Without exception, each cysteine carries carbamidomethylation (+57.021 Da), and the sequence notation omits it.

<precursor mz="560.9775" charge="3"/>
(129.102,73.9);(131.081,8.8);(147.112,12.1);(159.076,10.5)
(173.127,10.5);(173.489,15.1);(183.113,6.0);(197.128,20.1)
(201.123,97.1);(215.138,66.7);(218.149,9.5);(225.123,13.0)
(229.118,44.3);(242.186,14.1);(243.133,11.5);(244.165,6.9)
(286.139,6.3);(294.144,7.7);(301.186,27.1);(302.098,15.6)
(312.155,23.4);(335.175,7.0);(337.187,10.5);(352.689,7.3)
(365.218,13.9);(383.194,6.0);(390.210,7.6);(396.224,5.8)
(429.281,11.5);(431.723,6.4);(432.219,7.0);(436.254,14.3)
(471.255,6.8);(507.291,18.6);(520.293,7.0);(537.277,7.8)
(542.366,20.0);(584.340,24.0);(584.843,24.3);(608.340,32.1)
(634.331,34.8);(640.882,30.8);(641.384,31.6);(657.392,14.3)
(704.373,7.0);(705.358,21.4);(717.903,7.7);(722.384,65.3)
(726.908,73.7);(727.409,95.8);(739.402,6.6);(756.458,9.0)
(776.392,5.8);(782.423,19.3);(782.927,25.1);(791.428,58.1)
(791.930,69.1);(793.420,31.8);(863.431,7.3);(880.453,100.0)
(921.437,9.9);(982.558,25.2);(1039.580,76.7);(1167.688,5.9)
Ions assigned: y1-H2O = 129.102 | y1 = 147.112 | a2 = 201.123 | b2 = 229.118 | y2 = 244.165 | b3 = 286.139 | y3 = 301.186 | EGD internal = 302.098 | GPEV internal = 383.194 | y4 = 429.281 | y10^2+ = 520.293 | y5 = 542.366 | y11^2+ = 584.340 | y11^2+ iso1 = 584.843 | y12^2+ = 640.882 | y12^2+ iso1 = 641.384 | y6 = 657.392 | y14-H2O^2+ = 717.903 | y14^2+ = 726.908 | y14^2+ iso1 = 727.409 | y7 = 756.458 | y15-H2O^2+ = 782.423 | y15-H2O^2+ iso1 = 782.927 | y15^2+ = 791.428 | y15^2+ iso1 = 791.930 | y9 = 982.558 | y10 = 1039.580
Possible peptides:
#1 VEGDIKGPEVDIKGPK 45%
#2 VEGDLKGPEVDIKGPK 45%
Precursor neutral mass: 1679.911 Da
Probably co-isolated: ELSANTAAFAK/2 at m/z 561.79, with y2 = 218.149 | b2 = 243.133 | y3 = 365.218 | y4 = 436.254 | y5 = 507.291 | y6 = 608.340 | y7 = 722.384 | y8 = 793.420 | y9 = 880.453

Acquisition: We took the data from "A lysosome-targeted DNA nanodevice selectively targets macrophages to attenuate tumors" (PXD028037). Sampled organism(s): Mus musculus. The digest was prepared with trypsin. Instrument: Orbitrap Fusion Lumos; fragmentation: HCD.